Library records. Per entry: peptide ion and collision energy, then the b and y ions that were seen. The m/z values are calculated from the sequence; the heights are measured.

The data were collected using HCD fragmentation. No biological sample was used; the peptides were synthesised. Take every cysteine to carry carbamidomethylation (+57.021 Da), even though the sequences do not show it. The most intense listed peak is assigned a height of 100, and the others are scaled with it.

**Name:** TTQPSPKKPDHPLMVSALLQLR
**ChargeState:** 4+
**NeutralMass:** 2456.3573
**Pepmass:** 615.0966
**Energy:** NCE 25
Ion m/z|Abundance [%]|annotation
175.12|4|y1
203.10|17|b2
265.18|17|y4 2+
288.20|14|y2
321.72|17|y5 2+
331.16|3|b3
357.24|4|y6 2+
400.75|7|y7 2+
416.26|66|y3
476.59|7|b13 3+
520.27|12|b14 3+
529.35|100|y4
553.30|12|b15 3+
582.31|10|b16 3+
605.99|5|b17 3+
609.32|17|b11 2+
620.88|6|y11 2+
642.43|42|y5
643.68|4|b18 3+
648.38|3|y17 3+
677.39|2|y18 3+
681.37|4|b19 3+
689.41|2|y12 2+
709.74|29|y19 3+
713.47|20|y6
714.39|7|b13 2+
724.06|2|b20 3+
752.43|17|y20 3+
779.91|28|b14 2+
786.11|5|y21 3+
795.45|3|y14 2+
800.50|27|y7
829.44|22|b15 2+
872.96|15|b16 2+
908.47|56|b17 2+
965.02|28|b18 2+
1030.61|5|y9

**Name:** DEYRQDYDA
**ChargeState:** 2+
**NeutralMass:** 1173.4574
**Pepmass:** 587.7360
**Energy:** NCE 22
Ion m/z|Abundance [%]|annotation
205.08|62|y2
245.08|41|b2
368.15|7|y3
404.17|7|b6 2+
408.14|3|b3
465.70|3|y7 2+
483.17|1|y4
485.70|11|b7 2+
543.21|100|b8 2+
564.24|11|b4
611.23|4|y5
692.30|11|b5
767.33|8|y6
807.33|44|b6
930.40|26|y7
970.39|79|b7
1085.42|20|b8

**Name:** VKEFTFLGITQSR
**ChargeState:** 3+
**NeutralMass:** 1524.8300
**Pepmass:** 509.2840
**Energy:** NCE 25
Ion m/z|Abundance [%]|annotation
175.12|2|y1
228.17|2|b2
246.13|10|y4 2+
262.15|7|y2
302.67|6|y5 2+
331.19|3|y6 2+
357.21|1|b3
376.70|3|b6 2+
387.73|9|y7 2+
390.21|16|y3
433.24|4|b7 2+
461.26|1|y8 2+
461.76|3|b8 2+
491.26|85|y4
518.30|1|b9 2+
568.82|2|b10 2+
604.34|17|y5
605.33|7|b5
632.85|1|b11 2+
661.36|100|y6
713.89|1|y12 2+
752.40|36|b6
774.45|11|y7
865.48|8|b7
921.52|1|y8
922.50|25|b8
1035.59|4|b9

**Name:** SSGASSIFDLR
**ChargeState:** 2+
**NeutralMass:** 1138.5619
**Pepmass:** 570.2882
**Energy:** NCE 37
Ion m/z|Abundance [%]|annotation
175.07|14|b2
175.12|14|y1
232.09|22|b3
288.20|100|y2
303.13|7|b4
332.19|1|y5 2+
390.16|1|b5
403.23|7|y3
477.19|1|b6
550.30|21|y4
590.28|1|b7
663.38|13|y5
750.41|20|y6
837.45|34|y7
908.48|7|y8
965.51|19|y9
1052.54|1|y10

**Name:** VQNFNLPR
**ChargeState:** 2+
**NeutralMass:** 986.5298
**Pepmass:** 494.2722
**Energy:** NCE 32
Ion m/z|Abundance [%]|annotation
175.12|5|y1
228.13|23|b2
272.17|22|y2
323.69|1|y5 2+
342.18|4|b3
385.26|8|y3
444.74|2|y7 2+
489.25|3|b4
499.30|17|y4
603.29|1|b5
646.37|20|y5
716.37|1|b6
760.41|100|y6
813.43|3|b7
888.47|8|y7

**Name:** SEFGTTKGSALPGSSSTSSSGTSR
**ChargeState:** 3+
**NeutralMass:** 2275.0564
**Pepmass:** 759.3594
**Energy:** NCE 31
Ion m/z|Abundance [%]|annotation
175.12|7|y1
217.08|29|b2
262.15|3|y2
363.20|3|y3
364.15|4|b3
420.22|14|y4
421.17|1|b4
483.73|1|b10 2+
507.25|21|y5
522.22|3|b5
594.28|33|y6
599.27|100|y13 2+
617.31|1|b13 2+
623.27|3|b6
655.81|3|y14 2+
660.83|2|b14 2+
681.32|58|y7
751.36|8|b7
782.36|48|y8
808.38|4|b8
827.41|3|y18 2+
869.40|44|y9
895.42|7|b9
956.43|29|y10
956.96|3|y21 2+
957.44|15|b21 2+
966.45|27|b10
1030.50|3|y22 2+
1043.46|22|y11
1079.54|40|b11
1100.48|34|y12
1197.53|55|y13
1310.62|2|y14
1320.64|1|b14

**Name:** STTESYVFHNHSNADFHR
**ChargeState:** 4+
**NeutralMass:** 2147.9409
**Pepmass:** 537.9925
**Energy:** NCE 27
Ion m/z|Abundance [%]|annotation
175.12|8|y1
189.09|50|b2
230.13|11|y3 2+
312.18|4|y2
323.16|2|y5 2+
412.19|5|y10 3+
423.70|7|y7 2+
459.25|17|y3
461.21|7|y11 3+
492.23|4|y8 2+
494.23|9|y12 3+
548.59|9|y13 3+
549.25|15|y9 2+
574.27|9|y4
577.60|54|y14 3+
617.78|27|y10 2+
620.61|29|y15 3+
645.31|10|y5
654.29|100|y16 3+
687.98|8|y17 3+
691.31|53|y11 2+
740.85|28|y12 2+
759.35|11|y6
822.38|21|y13 2+
845.86|2|b15 2+
846.39|8|y7
865.89|70|y14 2+
930.41|8|y15 2+
983.44|2|y8
1097.49|2|y9

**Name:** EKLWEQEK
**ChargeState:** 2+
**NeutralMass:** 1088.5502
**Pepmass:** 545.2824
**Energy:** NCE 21
Ion m/z|Abundance [%]|annotation
147.11|10|y1
258.14|17|b2
276.16|6|y2
371.23|32|b3
404.21|17|y3
416.71|2|y6 2+
480.76|30|y7 2+
533.26|31|y4
557.31|7|b4
686.35|8|b5
719.34|62|y5
814.41|2|b6
832.42|100|y6
943.45|7|b7

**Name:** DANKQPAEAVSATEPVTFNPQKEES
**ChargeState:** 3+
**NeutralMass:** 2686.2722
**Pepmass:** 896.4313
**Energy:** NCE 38
Ion m/z|Abundance [%]|annotation
106.05|26|y1
187.07|31|b2
301.11|24|b3
427.70|44|b8 2+
429.21|32|b4
463.22|39|b9 2+
492.23|61|y4
512.76|9|b10 2+
540.25|31|y9 2+
556.27|11|b11 2+
557.27|96|b5
620.29|17|y5
717.34|100|y6
725.36|21|b7
831.38|20|y7
854.40|38|b8
855.42|12|b17 2+
925.44|65|b9
1024.51|35|b10
1079.50|12|y9
1275.62|24|y11

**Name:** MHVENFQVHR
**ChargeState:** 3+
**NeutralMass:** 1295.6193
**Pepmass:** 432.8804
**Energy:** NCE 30
Ion m/z|Abundance [%]|annotation
156.59|11|y2 2+
175.12|51|y1
206.13|6|y3 2+
269.11|85|b2
270.16|1|y4 2+
312.18|60|y2
343.69|6|y5 2+
368.18|34|b3
379.67|5|b6 2+
400.71|6|y6 2+
411.25|100|y3
465.23|6|y7 2+
497.22|20|b4
514.77|10|y8 2+
539.30|48|y4
611.26|53|b5
686.37|14|y5
758.33|20|b6
800.42|17|y6
886.39|5|b7
929.46|20|y7
1028.53|5|y8

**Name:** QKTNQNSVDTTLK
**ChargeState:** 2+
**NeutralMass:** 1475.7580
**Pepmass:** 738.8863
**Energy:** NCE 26
Ion m/z|Abundance [%]|annotation
147.11|25|y1
257.16|13|b2
260.20|16|y2
358.21|16|b3
361.24|13|y3
462.29|56|y4
472.25|4|b4
577.32|25|y5
610.81|3|y11 2+
665.83|4|b12 2+
674.86|30|y12 2+
676.39|12|y6
763.42|21|y7
877.46|41|y8
900.45|4|b8
1005.52|19|y9
1015.48|21|b9
1119.56|32|y10
1217.58|4|b11
1220.61|100|y11
1330.66|10|b12